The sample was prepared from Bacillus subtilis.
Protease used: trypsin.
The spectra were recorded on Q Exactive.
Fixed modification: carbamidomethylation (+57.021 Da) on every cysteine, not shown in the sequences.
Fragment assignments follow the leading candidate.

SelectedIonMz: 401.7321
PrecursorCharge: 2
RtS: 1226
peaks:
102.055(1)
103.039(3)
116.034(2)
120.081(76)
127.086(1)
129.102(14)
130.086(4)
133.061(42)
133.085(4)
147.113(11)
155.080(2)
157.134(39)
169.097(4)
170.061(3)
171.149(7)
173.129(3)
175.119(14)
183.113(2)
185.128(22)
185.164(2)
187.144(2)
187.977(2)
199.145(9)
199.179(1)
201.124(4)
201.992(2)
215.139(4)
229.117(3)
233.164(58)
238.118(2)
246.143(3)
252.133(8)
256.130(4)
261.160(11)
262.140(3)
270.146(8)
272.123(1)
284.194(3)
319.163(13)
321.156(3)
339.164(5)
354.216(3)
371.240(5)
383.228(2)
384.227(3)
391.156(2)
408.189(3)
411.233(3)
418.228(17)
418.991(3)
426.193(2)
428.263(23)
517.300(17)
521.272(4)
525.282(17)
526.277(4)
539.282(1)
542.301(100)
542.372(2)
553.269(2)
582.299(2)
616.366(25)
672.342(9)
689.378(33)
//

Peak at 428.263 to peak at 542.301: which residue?
Measured gap 114.038 versus residue mass 114.043: a match to asparagine (N).

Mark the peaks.
y1 at 175.12; y3 at 371.24; y4 at 428.26; y5 at 542.30; y6 at 689.38; b2 at 261.16; y3-17 at 354.22; y4-17 at 411.23; y5-17 at 525.28; y6-17 at 672.34; a2 at 233.16; internal-GP-28 at 127.09; internal-GP at 155.08; imm F at 120.08

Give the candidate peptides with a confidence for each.
1) LFNGPVR (high)

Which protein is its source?
Uncharacterized protein YvlB (yvlB, O34628), residues 192 to 198.

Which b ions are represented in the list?
b2.

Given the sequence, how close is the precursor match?
The calculated m/z is 401.7321, so the error is -0.1 ppm.